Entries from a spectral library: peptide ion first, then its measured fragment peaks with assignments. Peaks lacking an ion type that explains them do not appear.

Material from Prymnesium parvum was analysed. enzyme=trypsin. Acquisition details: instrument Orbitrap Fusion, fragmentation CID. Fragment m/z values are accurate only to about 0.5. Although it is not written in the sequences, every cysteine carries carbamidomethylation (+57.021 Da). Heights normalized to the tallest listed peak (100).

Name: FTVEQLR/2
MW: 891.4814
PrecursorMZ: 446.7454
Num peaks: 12
175.20 5 y1
221.18 32 a2
249.14 44 b2
288.17 7 y2
322.78 10 y5 2+
330.19 21 b3-H2O
416.23 25 y3
437.65 94 parent-H2O 2+
477.23 28 b4
545.38 37 y4
644.37 100 y5
745.43 8 y6
Confidence in the match: 99%

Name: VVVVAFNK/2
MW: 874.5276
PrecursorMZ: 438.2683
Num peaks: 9
171.13 18 a2
199.17 47 b2
298.25 11 b3
397.16 10 b4
408.22 10 y3
429.23 37 parent-H2O 2+
479.32 14 y4
578.39 22 y5
677.44 100 y6
Confidence in the match: 99%

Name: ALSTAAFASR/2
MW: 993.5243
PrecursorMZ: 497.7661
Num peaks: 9
175.06 10 y1
185.12 16 b2
262.15 12 y2
373.13 21 b4
480.24 44 y4
489.23 100 parent-H2O 2+
622.35 14 y6
810.39 47 y8
811.45 19 y8 isotope
Confidence in the match: 98%